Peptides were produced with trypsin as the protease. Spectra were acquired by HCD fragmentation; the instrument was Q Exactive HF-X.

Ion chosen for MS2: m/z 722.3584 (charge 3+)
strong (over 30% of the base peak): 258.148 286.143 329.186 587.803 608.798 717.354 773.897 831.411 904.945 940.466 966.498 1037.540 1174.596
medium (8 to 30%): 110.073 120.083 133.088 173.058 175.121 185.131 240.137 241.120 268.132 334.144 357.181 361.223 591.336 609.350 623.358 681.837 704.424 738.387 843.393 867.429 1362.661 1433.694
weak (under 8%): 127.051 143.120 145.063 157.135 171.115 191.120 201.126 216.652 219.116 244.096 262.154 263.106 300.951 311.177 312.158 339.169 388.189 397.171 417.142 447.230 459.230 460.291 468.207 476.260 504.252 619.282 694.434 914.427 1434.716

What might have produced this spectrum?
N(deam)GIAFDIAGMHAVEDYVVSR (95%)

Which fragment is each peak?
{"940.466": "y17^2+", "904.945": "y16^2+", "831.411": "y15^2+", "286.143": "b3", "258.148": "a3", "1037.540": "y9", "717.354": "y13^2+", "773.897": "y14^2+", "329.186": "a4", "587.803": "y10^2+", "1174.596": "y10", "966.498": "y8", "357.181": "b4", "623.358": "y5", "681.837": "y12^2+", "334.144": "internal AFD", "867.429": "y7", "1362.661": "y12", "110.073": "imm(H)", "120.083": "imm(F)", "843.393": "b9-NH3", "185.131": "internal IA", "173.058": "b2", "738.387": "y6", "175.121": "y1", "361.223": "y3", "268.132": "b3-H2O", "1433.694": "y13", "157.135": "internal IA-CO", "262.154": "y2", "145.063": "a2", "143.120": "internal GI-CO", "504.252": "b5", "339.169": "b4-H2O", "191.120": "internal AF-CO", "397.171": "internal AGMH", "447.230": "internal IAFD", "263.106": "internal FD", "171.115": "internal GI", "460.291": "y4", "619.282": "b6", "219.116": "internal AF"}